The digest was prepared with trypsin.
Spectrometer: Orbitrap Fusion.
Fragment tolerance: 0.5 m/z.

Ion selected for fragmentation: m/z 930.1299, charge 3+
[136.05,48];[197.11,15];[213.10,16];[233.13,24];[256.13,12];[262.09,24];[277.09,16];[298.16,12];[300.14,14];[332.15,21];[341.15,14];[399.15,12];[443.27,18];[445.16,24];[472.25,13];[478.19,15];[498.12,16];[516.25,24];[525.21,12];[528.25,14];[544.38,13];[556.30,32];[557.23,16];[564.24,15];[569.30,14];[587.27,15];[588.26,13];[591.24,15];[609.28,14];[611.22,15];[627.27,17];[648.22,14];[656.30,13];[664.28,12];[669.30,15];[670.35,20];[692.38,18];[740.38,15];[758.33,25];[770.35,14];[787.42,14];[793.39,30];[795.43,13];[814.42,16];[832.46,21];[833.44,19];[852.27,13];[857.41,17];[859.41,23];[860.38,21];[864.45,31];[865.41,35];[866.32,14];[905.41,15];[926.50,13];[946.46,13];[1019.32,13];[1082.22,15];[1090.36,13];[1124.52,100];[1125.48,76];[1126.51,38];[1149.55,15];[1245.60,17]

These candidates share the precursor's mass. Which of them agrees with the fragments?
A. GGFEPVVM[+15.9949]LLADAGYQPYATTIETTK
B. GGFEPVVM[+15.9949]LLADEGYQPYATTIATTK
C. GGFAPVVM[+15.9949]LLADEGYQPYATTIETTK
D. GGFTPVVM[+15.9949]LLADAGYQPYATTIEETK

A: GGFEPVVM[+15.9949]LLADAGYQPYATTIETTK. Matched b and y fragment ions: 13 for A, 6 for B, 8 for C and 2 for D.

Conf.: high, 99%
Peak identities: 136.05 immonium Y; 262.09 b3+; 332.15 y3-NH3+; 478.19 y4+; 569.30 b6-H2O+; 587.27 b6+; 591.24 y5+; 692.38 y6+; 793.39 y7+; 864.45 y8+; 865.41 y16++; 946.46 b9+; 1124.52 y10+; 1125.48 y10+ iso1; 1245.60 b12+